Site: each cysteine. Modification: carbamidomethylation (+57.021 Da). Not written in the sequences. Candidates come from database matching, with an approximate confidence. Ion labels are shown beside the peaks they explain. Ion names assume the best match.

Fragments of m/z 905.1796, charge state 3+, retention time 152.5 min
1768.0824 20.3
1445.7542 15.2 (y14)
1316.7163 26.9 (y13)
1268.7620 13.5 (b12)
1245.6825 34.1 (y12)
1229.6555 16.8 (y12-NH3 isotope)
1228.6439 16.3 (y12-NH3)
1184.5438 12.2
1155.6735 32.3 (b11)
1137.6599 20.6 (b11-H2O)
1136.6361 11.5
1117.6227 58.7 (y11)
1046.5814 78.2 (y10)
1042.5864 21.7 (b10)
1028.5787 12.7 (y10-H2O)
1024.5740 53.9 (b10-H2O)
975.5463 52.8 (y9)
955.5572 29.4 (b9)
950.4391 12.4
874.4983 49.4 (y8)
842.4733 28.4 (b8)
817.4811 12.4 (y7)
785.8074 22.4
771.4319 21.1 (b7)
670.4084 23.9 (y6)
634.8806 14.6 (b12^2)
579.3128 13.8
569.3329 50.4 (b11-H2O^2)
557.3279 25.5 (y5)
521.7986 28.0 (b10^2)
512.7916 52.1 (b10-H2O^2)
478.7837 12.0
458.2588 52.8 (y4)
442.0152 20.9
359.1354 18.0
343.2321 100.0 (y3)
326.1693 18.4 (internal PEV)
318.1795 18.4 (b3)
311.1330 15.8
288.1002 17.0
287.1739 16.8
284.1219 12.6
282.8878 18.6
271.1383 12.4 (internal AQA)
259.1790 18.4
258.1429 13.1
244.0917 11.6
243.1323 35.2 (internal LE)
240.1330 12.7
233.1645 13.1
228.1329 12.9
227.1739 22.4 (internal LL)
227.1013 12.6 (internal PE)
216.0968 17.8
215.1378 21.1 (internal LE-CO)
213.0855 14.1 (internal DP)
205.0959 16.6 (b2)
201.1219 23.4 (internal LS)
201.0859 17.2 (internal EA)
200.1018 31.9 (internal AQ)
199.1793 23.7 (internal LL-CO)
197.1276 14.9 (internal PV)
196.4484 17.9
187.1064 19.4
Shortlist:
1. GFIKPEVALSLLEAQAATGFIVDPVK, probability 0.99
Share of listed intensity explained: 77%; Backbone bonds with an ion: 19 of 25; From protein: Plectin b (LOC115567390, A0A671WSJ2); Measured neutral mass: 2712.517 Da; Order taken from the database: G1-F2, K4-V7, P24-K26

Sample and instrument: In terms of species, the sample is from Sparus aurata. The sample: material: skin mucus; treatment: repeated net-handling. Proteins were proteolysed with trypsin. The peptides were measured on Q Exactive.